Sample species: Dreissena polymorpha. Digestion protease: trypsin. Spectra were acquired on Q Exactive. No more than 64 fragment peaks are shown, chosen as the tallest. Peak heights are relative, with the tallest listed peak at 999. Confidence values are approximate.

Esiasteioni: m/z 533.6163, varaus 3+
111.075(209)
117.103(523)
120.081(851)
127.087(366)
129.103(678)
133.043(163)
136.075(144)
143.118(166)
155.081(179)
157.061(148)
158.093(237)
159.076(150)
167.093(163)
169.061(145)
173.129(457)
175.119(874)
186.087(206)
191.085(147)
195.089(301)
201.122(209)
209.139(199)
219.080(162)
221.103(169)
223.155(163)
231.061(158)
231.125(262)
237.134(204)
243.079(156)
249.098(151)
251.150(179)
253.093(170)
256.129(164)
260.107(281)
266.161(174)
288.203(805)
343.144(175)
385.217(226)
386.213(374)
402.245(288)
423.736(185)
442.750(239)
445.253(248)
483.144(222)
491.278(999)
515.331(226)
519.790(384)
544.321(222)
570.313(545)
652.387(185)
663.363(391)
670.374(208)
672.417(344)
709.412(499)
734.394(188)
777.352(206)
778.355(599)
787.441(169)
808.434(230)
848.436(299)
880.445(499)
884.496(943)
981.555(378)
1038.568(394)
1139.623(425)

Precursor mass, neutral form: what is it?
It comes to 1597.827 Da, via (m/z − 1.00728) × 3.

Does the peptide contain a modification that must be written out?
Yes. What should be reported: carbamidomethylation on C2.

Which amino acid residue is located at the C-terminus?
Residue: arginine (R).

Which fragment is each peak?
175.119 y1, 445.253 y4, 544.321 y5, 672.417 y6, 787.441 y7, 884.496 y8, 442.750 y8^2+, 981.555 y9, 491.278 y9^2+, 1038.568 y10, 519.790 y10^2+, 1139.623 y11, 570.313 y11^2+, 670.374 y13^2+, 260.107 b2, 158.093 y1-17, 385.217 y7-18^2+, 256.129 TGP internal, 133.043 imm C(cam)

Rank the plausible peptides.
* VC[Carbamidomethyl]SITGPPDKVQAAR 0.99

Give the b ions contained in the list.
b2.

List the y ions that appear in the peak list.
y1, y4, y5, y6, y7, y8, y9, y10, y11 and y13.

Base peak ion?
You are looking at y9^2+ at m/z 491.278, which corresponds to the last 9 residues (PPDKVQAAR), charge 2+.